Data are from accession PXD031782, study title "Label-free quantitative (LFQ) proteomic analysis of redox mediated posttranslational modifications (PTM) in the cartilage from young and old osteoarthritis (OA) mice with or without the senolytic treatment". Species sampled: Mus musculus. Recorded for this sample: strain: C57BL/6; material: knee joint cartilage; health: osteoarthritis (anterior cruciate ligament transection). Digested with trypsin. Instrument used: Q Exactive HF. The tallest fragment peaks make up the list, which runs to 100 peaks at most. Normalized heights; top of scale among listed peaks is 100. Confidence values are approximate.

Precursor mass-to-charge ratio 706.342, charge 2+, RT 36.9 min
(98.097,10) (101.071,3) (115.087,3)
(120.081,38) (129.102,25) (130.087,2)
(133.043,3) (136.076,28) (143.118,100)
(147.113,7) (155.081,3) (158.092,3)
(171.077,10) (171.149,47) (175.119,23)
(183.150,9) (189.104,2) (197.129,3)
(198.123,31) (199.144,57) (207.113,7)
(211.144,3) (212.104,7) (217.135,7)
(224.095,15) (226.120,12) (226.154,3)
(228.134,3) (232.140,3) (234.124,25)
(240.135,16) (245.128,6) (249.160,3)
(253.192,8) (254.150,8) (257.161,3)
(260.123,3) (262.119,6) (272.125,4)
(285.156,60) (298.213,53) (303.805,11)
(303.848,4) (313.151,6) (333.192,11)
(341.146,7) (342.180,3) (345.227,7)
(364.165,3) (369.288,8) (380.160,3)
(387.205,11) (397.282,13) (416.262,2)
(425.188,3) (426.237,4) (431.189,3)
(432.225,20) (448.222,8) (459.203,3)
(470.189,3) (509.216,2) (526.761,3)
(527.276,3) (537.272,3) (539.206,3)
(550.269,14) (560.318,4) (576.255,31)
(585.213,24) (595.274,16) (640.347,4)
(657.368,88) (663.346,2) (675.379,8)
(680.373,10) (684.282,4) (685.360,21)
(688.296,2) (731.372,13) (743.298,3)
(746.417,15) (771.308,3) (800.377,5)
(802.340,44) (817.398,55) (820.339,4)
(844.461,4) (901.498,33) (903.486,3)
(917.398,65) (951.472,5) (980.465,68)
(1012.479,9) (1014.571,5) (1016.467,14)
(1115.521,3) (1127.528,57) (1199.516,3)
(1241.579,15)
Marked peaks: 175.119: y1; 232.140: y2; 345.227: y3; 416.262: y4; 560.318: y6; 657.368: y7; 817.398: y8; 980.465: y9; 1127.528: y10; 1241.579: y11; 285.156: b2; 432.225: b3; 158.092: y1-17; 640.347: y7-17; 800.377: y8-17; 143.118: a1; 257.161: a2; 313.151: int PGSA; 426.237: int PGSAL; 585.213: int NFYC[+57.0215]; 120.081: imm F; 133.043: imm C(cam); 136.076: imm Y
Proposed peptide: [+57.0215]-INFYC[+57.0215]PGSALGR - very likely, 85%
PTMs: carbamidomethylation on the N-terminus and carbamidomethylation on C5 | Formula: C62H94N18O18S | Theoretical neutral mass: 1410.6714 Da | Share of listed intensity explained: 42% | Bond coverage: 10 of 11 | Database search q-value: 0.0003 | Observed mass: 1410.669 Da